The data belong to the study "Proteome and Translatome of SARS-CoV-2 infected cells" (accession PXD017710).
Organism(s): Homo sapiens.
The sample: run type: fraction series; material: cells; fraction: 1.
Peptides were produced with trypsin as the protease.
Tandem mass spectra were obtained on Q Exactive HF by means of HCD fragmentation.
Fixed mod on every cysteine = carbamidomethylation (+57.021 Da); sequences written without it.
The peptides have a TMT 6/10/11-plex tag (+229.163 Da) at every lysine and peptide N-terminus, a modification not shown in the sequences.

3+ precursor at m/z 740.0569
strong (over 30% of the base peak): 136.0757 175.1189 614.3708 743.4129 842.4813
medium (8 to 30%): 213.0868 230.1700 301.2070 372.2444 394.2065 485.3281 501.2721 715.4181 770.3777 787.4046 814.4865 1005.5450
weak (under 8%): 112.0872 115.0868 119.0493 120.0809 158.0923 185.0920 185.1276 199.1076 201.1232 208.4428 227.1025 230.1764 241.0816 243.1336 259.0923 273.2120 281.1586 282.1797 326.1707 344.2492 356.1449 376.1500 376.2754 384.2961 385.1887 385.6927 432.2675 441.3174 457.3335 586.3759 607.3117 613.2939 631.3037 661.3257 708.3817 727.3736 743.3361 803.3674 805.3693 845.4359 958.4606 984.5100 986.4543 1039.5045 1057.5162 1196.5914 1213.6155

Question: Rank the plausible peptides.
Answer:
* AALEEVYPDLTPEETRR (prob. 0.99)

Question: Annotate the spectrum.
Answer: 112.0872 imm. R-NH3 | 136.0757 imm. Y | 158.0923 y1-NH3 | 175.1189 y1 | 185.0920 internal PD-CO | 185.1276 internal AL | 199.1076 internal TP | 213.0868 internal PD | 227.1025 internal PE | 230.1700 intact tag | 241.0816 internal EE-H2O | 243.1336 internal LE | 259.0923 internal EE | 273.2120 a1 | 281.1586 y4++ | 301.2070 b1 | 326.1707 internal PDL | 344.2492 a2 | 356.1449 internal PEE | 372.2444 b2 | 376.1500 internal YPD | 385.6927 y6-NH3++ | 394.2065 y6++ | 432.2675 y3 | 457.3335 a3 | 485.3281 b3 | 501.2721 y8++ | 586.3759 a4 | 607.3117 y10++ | 613.2939 internal PEETR | 614.3708 b4 | 715.4181 a5 | 743.4129 b5 | 770.3777 y6-NH3 | 787.4046 y6 | 814.4865 a6 | 842.4813 b6 | 984.5100 y8-NH3 | 1005.5450 b7 | 1196.5914 y10-NH3 | 1213.6155 y10

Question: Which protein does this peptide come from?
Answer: 5'-3' exoribonuclease 2 (XRN2, Q9H0D6), residues 660 to 676.

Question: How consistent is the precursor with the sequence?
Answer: The theoretical value, m/z 740.0566, yields a relative error of +0.4 ppm.

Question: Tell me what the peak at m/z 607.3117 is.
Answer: The peak at m/z 607.3117 belongs to y10++, i.e. the last 10 residues (PDLTPEETRR), charge 2+.

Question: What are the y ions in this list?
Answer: y1, y3, y4, y6, y8 and y10.